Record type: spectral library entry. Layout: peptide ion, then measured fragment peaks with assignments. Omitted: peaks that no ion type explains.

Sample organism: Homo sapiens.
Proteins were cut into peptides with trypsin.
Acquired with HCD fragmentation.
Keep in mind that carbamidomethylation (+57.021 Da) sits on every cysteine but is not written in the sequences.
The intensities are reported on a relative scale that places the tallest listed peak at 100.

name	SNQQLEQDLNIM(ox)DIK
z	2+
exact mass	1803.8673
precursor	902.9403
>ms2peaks
129.102 = 17% y1-18
147.113 = 43% y1
202.082 = 52% b2
257.125 = 49% internal QQ
260.197 = 64% y2
313.114 = 75% b3-17
330.141 = 66% b3
375.224 = 42% y3
441.178 = 17% b4-17
458.198 = 61% b4
522.258 = 79% y4
554.259 = 24% b5-17
685.384 = 19% y6-64
749.389 = 61% y6
862.465 = 47% y7
913.498 = 26% y8-64
977.500 = 67% y8
1088.521 = 22% y9-17
1105.559 = 20% y9
1170.594 = 80% y10-64
1234.608 = 100% y10
1347.671 = 86% y11
1475.733 = 22% y12
Est. probability: 99%

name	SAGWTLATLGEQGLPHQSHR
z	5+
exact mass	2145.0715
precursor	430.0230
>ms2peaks
131.082 = 35% a2
159.077 = 26% b2
159.092 = 18% immonium W
175.120 = 23% y1
187.072 = 20% internal GE
187.145 = 58% internal TL-28
215.140 = 14% internal TL
216.114 = 11% internal GW-28
235.120 = 30% internal PH
244.109 = 14% internal GW
268.167 = 10% internal GLP
332.668 = 24% y5(2+)
381.195 = 100% y6(2+)
399.212 = 23% y3
466.248 = 36% y8(2+)
485.217 = 27% b5-18
503.226 = 20% b5
521.271 = 12% y9-18(2+)
521.766 = 40% y9-17(2+)
527.270 = 48% y4
530.279 = 9% y9(2+)
598.301 = 12% b6-18
614.801 = 9% y11-17(2+)
616.311 = 9% b6
623.310 = 53% y11(2+)
664.328 = 14% y5
679.852 = 14% y12(2+)
761.383 = 77% y6
Est. probability: 99%

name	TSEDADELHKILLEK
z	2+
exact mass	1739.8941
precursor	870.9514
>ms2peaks
110.072 = 13% immonium H
129.102 = 100% y1-18
130.086 = 36% y1-17
147.112 = 62% y1
171.076 = 31% b2-18
189.086 = 42% b2
245.076 = 21% internal ED
258.144 = 63% y2-18
276.156 = 58% y2
300.119 = 23% b3-18
332.108 = 24% internal SED
389.238 = 61% y3
502.322 = 82% y4
615.407 = 64% y5
654.879 = 38% y11(2+)
743.503 = 38% y6
880.558 = 72% y7
970.407 = 22% a9
993.644 = 36% y8
998.408 = 30% b9
1122.682 = 24% y9
1126.499 = 28% b10
1221.572 = 29% b11-18
1237.715 = 30% y10
1423.774 = 22% y12
Est. probability: 99%